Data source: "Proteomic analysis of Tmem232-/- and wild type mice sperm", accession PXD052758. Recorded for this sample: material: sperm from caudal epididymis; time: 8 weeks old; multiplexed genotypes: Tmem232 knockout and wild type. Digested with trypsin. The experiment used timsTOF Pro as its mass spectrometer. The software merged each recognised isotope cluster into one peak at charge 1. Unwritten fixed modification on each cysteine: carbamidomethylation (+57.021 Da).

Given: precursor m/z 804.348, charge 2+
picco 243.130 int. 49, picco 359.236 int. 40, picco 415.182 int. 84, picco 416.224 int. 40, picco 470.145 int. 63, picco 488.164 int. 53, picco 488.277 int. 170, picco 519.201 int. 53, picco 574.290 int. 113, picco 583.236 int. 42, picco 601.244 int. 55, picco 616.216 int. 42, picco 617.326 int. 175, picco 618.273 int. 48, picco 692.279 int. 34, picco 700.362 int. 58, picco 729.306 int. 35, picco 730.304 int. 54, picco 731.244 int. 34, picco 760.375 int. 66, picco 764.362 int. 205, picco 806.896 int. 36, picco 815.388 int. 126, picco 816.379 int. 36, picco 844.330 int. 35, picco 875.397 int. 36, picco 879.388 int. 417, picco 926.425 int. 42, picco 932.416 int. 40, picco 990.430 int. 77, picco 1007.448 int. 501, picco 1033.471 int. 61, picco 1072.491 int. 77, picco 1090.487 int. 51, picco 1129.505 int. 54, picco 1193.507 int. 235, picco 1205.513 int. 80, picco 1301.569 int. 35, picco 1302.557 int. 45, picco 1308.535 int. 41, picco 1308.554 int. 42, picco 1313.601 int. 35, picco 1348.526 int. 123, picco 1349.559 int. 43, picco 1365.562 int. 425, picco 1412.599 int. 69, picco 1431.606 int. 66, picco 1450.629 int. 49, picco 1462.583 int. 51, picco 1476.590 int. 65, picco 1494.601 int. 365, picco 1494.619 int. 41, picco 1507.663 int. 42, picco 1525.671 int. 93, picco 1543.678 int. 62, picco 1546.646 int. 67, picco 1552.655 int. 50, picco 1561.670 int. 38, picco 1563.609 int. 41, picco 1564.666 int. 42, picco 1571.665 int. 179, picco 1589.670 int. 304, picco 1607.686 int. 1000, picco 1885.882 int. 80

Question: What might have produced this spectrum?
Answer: IEGDGEQDM[Oxidation]EEIAR (high, 99%)

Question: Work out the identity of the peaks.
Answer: b2 (243.130), y3 (359.236), b4 (415.182), y4 (488.277), b6-H2O (583.236), b6 (601.244), y5 (617.326), y6-CH4SO (700.362), b7 (729.306), y6 (764.362), y7-CH4SO (815.388), b8 (844.330), y7 (879.388), y8-NH3 (990.430), y8 (1007.448), y9-CH4SO (1072.491), y10-CH4SO (1129.505), y10 (1193.507), y11 (1308.535), y12-NH3 (1348.526), y12 (1365.562), y13-H2O (1476.590), y13 (1494.601), precursor (1607.686)

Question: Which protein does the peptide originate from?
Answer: Caldesmon 1 (Cald1, E9QA15), residues 238 to 251.